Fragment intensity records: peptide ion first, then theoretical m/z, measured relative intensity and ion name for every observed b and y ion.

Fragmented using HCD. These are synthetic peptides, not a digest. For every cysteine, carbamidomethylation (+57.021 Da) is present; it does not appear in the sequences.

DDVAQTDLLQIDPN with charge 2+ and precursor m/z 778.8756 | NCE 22
133.061 70 y1
230.114 999 y2
330.130 130 b3
345.140 440 y3
401.167 90 b4
458.225 90 y4
529.225 50 b5
586.283 210 y5
699.367 120 y6
745.300 60 b7
812.451 40 y7
858.384 140 b8
927.478 50 y8
971.468 190 b9
1028.526 40 y9
1099.527 140 b10
1156.584 50 y10
1212.611 230 b11
1327.638 200 b12

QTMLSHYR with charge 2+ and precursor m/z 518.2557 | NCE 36
175.119 430 y1
230.114 100 b2
281.640 80 y4++
338.182 440 y2
361.154 20 b3
403.703 20 y6++
475.241 290 y3
562.273 999 y4
675.357 579 y5
806.398 649 y6
907.445 170 y7

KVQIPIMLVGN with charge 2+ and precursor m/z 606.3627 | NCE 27
133.061 410 y1
190.082 579 y2
228.171 30 b2
289.151 380 y3
340.229 20 b6++
356.229 60 b3
402.235 100 y4
405.749 240 b7++
462.291 470 b8++
469.313 599 b4
511.825 170 b9++
533.275 80 y5
540.336 40 b10++
566.366 10 b5
679.450 260 b6
743.412 340 y7
810.491 779 b7
856.496 40 y8
923.575 999 b8
1022.643 529 b9
1079.665 210 b10

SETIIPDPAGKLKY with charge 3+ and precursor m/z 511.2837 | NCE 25
182.081 125 y1
217.082 555 b2
310.176 14 y2
318.130 194 b3
388.737 430 y7++
431.214 97 b4
446.250 14 y8++
494.777 999 y9++
544.298 55 b5
551.319 749 y10++
607.861 180 y11++
608.377 125 y5
658.385 708 y12++
776.466 97 y7
988.546 166 y9

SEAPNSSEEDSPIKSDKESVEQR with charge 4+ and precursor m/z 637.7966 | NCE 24
217.082 408 b2
288.119 183 b3
303.178 21 y2
501.598 43 y13+++
618.321 11 y5
625.969 11 y16+++
654.980 43 y17+++
683.991 43 y18+++
708.378 11 y12++
722.005 64 y19+++
751.894 32 y13++
754.356 999 y20+++
778.035 687 y21+++
809.408 11 y14++
873.929 11 y15++
938.450 11 y16++
1025.482 21 y18++
1082.504 11 y19++

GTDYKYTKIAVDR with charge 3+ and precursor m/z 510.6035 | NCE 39
159.076 140 b2
175.119 659 y1
274.103 70 b3
290.146 90 y2
351.219 30 y6++
389.214 200 y3
401.743 20 y7++
437.167 30 b4
460.251 999 y4
483.274 30 y8++
547.322 70 y9++
565.262 10 b5
573.336 529 y5
628.854 40 y10++
686.367 30 y11++
701.430 130 y6
728.325 50 b6
802.478 170 y7
829.373 30 b7
965.541 190 y8
1093.636 20 y9

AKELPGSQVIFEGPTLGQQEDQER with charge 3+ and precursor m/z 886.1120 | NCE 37
175.119 180 y1
200.139 110 b2
304.162 60 y2
329.182 80 b3
406.219 20 b8++
432.220 410 y3
442.266 160 b4
455.753 20 b9++
512.295 10 b10++
547.247 170 y4
596.340 20 b6
650.810 60 y11++
676.290 170 y5
683.372 40 b7
804.348 210 y6
811.431 120 b8
910.499 190 b9
932.407 130 y7
989.428 999 y8
1023.583 120 b10
1102.512 220 y9
1170.652 30 b11
1203.560 80 y10
1299.694 40 b12
1300.613 160 y11
1356.716 30 b13
1357.634 190 y12
1486.677 50 y13
1633.745 40 y14
1746.829 10 y15

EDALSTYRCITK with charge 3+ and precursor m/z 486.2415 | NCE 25
147.113 20 y1
245.077 20 b2
248.160 20 y2
339.192 10 y5++
420.723 40 y6++
471.247 140 y7++
514.763 999 y8++
571.305 300 y9++
606.824 230 y10++
664.337 70 y11++